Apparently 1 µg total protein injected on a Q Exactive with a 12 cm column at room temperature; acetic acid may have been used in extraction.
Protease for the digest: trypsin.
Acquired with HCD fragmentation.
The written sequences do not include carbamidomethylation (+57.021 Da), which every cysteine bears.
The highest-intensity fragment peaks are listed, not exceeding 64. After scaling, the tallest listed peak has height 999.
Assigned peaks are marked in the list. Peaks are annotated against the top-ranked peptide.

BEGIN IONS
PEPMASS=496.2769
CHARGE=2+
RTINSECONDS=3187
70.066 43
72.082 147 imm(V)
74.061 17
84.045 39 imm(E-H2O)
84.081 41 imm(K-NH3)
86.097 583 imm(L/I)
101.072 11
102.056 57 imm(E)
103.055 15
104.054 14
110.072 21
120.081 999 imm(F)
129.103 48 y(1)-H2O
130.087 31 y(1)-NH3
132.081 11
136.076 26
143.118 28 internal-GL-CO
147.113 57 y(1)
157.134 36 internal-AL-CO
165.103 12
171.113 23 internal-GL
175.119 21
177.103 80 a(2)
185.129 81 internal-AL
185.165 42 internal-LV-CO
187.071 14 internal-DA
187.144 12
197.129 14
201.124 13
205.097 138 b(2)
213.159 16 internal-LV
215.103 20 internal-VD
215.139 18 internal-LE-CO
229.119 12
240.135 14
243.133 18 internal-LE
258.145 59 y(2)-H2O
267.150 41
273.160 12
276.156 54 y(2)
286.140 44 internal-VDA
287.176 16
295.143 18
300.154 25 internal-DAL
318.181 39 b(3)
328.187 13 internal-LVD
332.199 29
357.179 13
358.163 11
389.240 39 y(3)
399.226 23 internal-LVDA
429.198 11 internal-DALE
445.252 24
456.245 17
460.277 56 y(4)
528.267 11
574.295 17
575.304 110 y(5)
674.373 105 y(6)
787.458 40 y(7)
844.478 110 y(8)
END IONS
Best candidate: FGLVDALEK
Estimated probability: 99%
PTMs: none; Formula: C46H74N10O14; Monoisotopic mass: 990.5386 Da; Precursor error: +0.7 ppm; Matched intensity: 87%; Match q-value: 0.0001; Neutral mass: 990.539 Da; Residues the ladder does not order: none